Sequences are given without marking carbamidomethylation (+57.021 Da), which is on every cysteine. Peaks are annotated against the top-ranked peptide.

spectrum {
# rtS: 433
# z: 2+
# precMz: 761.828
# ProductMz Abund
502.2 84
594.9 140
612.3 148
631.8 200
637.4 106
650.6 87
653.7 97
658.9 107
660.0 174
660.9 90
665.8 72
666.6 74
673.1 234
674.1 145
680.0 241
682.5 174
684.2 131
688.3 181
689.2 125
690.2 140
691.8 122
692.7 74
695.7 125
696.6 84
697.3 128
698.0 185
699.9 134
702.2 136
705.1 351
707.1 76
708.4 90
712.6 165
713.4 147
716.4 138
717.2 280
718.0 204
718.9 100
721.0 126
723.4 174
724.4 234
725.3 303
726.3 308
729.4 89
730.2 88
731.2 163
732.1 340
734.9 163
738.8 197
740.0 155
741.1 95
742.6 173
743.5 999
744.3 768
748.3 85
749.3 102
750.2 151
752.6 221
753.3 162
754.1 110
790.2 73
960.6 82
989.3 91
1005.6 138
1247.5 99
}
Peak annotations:
m/z 960.6: y7
m/z 688.3: y11^2
m/z 723.4: b6
m/z 989.3: b8 +EH
m/z 1247.5: b10 +EE
Top hit: FGTEKCEHEEEK
Probability: 90%
Next best: n/a
Monoisotopic mass: 1521.6406 Da
Share of listed intensity explained: 6%
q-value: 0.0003
Observed mass: 1521.641 Da
Residues whose order the peaks leave open: G2-K5, E7-H8, E11-K12

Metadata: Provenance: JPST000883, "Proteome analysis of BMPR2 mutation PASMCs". Source species: Mus musculus. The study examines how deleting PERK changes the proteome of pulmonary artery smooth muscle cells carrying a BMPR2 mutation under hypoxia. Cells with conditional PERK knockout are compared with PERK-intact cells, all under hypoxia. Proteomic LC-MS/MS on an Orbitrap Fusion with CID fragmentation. The proteins were cleaved with trypsin. Instrument of acquisition: Orbitrap Fusion ETD. Fragment m/z values are accurate only to about 0.5.